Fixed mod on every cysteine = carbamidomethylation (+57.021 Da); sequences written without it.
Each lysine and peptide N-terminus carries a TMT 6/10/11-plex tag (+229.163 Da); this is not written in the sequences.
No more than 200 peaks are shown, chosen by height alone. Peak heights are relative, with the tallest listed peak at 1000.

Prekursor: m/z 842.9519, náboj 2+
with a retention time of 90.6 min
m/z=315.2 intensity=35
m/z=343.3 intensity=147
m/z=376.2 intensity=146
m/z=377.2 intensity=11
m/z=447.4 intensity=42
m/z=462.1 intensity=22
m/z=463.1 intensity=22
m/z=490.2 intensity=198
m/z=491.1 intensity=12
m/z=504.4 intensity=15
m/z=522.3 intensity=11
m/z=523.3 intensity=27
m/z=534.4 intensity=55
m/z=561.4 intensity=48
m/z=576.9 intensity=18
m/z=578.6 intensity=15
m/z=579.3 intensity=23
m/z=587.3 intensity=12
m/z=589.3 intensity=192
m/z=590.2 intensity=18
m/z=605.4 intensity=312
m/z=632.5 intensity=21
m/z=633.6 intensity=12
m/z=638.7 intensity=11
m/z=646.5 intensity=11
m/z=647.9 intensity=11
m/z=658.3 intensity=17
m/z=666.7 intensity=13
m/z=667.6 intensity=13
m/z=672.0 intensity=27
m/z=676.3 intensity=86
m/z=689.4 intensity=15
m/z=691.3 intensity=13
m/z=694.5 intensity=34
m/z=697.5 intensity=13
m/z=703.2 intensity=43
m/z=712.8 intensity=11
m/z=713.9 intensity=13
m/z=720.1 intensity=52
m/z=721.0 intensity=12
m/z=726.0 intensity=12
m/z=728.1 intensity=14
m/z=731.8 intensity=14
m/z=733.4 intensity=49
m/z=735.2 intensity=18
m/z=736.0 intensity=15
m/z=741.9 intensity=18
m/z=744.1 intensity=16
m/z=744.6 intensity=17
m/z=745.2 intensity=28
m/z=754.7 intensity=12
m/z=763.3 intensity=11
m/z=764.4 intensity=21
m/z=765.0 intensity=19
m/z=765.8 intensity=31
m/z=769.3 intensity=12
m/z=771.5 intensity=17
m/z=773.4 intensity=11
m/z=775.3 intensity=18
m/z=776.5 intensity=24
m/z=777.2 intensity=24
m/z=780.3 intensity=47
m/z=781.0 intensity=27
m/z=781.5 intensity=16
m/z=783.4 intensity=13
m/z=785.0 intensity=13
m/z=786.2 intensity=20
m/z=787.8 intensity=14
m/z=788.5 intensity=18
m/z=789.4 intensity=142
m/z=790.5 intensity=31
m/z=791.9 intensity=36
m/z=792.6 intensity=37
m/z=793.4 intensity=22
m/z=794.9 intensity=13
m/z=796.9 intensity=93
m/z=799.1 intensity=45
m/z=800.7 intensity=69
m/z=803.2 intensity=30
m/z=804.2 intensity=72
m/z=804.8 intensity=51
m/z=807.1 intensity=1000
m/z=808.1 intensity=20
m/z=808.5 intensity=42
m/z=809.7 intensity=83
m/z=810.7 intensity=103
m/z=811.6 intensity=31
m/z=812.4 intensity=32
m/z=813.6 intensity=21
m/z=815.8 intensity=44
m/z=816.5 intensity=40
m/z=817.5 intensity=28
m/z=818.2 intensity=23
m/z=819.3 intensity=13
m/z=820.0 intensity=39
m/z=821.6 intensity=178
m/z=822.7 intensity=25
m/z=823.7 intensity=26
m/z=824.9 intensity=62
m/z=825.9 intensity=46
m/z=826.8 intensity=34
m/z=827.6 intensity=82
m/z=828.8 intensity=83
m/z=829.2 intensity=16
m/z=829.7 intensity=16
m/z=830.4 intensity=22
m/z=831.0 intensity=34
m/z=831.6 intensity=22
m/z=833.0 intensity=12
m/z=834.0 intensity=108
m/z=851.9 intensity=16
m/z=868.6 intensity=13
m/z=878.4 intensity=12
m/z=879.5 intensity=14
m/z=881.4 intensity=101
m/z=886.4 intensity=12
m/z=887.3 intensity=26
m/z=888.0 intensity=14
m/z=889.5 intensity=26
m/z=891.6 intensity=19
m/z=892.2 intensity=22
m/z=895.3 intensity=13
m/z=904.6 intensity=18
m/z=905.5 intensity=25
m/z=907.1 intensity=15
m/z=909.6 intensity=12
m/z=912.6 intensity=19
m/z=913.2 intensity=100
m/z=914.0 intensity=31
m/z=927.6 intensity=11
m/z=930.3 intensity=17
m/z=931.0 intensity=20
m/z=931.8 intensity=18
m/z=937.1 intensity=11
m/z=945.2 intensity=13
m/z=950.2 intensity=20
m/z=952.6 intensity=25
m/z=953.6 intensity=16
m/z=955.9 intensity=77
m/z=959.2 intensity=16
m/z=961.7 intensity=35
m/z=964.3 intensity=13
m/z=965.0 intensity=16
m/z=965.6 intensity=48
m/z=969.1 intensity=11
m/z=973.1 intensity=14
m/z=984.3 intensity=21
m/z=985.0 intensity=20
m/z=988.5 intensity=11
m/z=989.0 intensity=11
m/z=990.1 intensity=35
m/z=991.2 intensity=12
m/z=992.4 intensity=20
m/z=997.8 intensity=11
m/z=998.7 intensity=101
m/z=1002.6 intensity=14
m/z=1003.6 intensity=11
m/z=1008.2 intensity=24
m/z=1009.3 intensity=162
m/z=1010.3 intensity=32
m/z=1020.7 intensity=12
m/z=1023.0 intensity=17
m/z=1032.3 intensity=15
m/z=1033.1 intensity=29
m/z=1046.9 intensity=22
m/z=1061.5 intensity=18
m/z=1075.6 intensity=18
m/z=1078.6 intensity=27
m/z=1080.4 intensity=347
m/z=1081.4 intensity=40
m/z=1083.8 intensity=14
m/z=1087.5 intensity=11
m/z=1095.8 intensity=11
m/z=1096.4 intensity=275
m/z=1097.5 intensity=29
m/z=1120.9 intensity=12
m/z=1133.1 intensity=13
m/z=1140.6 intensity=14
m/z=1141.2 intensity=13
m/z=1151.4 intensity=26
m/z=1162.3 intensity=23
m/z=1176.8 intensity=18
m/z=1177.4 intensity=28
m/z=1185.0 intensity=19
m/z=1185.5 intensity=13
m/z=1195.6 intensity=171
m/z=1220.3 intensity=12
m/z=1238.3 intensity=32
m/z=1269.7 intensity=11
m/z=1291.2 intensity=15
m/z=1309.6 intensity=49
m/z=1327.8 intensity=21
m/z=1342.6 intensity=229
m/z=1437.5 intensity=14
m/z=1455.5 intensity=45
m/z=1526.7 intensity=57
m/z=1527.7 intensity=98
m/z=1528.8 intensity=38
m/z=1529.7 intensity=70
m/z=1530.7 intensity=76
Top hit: YMEDIQSNVK
Assignment confidence: tentative
Next best: YMEDIQSVNK - speculative
Fragment assignments under the best match:
ion	m/z
y1	376.2
y1 isotope	377.2
y3	589.3
y3 isotope	590.2
y4	676.3
precursor-H2O 2+	834.0
b5	881.4
b6-NH3	992.4
b6	1009.3
b6 isotope	1010.3
b7	1096.4
b7 isotope	1097.5
b9	1309.6

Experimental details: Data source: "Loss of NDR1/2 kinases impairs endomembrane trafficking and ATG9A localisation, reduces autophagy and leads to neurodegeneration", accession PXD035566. Organism of origin: Mus musculus. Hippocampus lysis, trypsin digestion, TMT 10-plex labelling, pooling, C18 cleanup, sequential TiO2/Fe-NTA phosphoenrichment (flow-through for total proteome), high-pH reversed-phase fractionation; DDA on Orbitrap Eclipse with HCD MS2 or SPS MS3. Sample details: strain: C57BL/6J background; material: hippocampus; time: postnatal day 20; extract: total proteome (phospho-enrichment flow-through), high-pH reversed-phase fraction; tmt mix: 5 control and 5 Ndr1/2 double knockout hippocampi; fraction: high-pH fraction 4. Protease: trypsin. Measured on Orbitrap Eclipse (CID). Fragment masses are of low resolution, good to about 0.5 m/z.